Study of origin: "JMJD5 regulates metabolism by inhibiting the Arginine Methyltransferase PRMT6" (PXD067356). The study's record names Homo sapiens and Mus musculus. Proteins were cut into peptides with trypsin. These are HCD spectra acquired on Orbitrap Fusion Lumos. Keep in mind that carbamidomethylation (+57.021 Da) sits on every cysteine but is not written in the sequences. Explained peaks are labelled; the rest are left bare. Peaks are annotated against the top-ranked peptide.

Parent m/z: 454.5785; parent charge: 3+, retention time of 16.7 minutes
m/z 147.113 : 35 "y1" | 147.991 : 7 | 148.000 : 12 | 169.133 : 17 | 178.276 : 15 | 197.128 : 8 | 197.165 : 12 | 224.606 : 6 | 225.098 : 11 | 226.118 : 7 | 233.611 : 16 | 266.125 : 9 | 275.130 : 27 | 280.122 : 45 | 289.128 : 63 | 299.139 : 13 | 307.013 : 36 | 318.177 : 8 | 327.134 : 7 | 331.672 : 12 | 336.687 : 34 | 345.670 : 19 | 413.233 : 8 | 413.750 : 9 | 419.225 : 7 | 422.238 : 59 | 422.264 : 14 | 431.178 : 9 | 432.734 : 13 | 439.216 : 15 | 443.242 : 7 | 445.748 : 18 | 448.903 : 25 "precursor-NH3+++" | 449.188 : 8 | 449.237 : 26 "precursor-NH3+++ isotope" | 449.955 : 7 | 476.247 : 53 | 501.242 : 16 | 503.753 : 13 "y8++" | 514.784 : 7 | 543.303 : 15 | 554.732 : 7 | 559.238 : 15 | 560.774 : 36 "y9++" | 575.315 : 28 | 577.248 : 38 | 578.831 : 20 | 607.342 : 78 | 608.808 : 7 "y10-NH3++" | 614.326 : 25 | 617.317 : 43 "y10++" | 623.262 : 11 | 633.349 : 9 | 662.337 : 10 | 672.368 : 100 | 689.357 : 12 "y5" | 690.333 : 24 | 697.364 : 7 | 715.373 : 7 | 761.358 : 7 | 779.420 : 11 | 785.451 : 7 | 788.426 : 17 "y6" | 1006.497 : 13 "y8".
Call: KLNSMVERQEK (prob. 0.99)
Molecular formula: C56H100N18O19S
Monoisotopic mass: 1360.7133 Da
Cleavages seen: 6 of 10
Protein match: TATA element modulatory factor (TMF1, P82094)
Species: Homo sapiens
Observed mass: 1360.714 Da
Residues the ladder does not order: S4-M5, E7-E10
Probable second peptide in the scan: HSHSQLPVGTGNK, 3+, precursor 454.57. Ions: b2 225.098, y3 318.177, y4 419.225, b4 449.188, y5 476.247, y6 575.315, b5 577.248, y7 672.368, b6 690.333, y8 785.451